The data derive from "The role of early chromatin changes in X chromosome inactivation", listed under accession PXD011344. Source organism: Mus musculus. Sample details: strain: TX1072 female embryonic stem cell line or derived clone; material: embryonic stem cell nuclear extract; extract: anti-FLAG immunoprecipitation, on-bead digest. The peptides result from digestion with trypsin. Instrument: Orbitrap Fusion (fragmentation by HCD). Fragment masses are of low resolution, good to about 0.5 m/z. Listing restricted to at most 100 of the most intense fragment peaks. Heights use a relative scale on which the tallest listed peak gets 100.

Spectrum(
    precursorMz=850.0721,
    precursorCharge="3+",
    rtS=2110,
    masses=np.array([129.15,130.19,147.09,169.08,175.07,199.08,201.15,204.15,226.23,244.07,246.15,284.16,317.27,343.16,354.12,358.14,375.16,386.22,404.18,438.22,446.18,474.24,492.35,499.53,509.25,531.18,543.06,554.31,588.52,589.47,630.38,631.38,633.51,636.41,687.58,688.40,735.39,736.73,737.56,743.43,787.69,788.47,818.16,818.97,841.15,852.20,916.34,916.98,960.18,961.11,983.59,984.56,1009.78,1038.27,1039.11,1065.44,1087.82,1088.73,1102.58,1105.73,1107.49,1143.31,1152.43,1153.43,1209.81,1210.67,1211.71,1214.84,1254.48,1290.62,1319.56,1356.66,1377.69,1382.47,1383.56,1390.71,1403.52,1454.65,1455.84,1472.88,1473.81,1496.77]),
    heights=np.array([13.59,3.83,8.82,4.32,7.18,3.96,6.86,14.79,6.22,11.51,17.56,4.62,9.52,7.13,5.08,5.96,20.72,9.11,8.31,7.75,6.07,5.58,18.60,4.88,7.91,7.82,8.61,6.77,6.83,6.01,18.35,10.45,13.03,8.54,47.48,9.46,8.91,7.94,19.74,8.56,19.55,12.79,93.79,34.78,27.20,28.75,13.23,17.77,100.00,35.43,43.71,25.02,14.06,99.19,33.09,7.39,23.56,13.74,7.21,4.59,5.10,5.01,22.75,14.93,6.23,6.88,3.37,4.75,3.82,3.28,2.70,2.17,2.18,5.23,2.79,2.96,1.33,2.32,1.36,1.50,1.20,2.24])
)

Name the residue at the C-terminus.
R (arginine).

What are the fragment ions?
[(175.07, "y1+"), (852.20, "y16++"), (916.34, "y17++"), (960.18, "y18++"), (1009.78, "y19++"), (1038.27, "y20++"), (1087.82, "y21++"), (1152.43, "y22++"), (246.15, "b2+"), (375.16, "b3+"), (474.24, "b4+"), (531.18, "b5+"), (630.38, "b6+"), (358.14, "b3-NH3+"), (1254.48, "b12-H2O+"), (687.58, "y13++ or b13++"), (787.69, "y15++ or b15++")]

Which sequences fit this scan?
* MNEVGVSEEAEPTPCGPPRPAQPR, firm, 98%

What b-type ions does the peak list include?
b2, b3, b4, b5 and b6.

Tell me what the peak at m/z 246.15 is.
m/z: 246.15 | Ion: b2+ | Description: the first 2 residues (MN), charge 1+

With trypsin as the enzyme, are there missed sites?
No missed sites.

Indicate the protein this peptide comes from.
Protein Shroom3 (Shroom3, Q9QXN0), residues 1019 to 1042.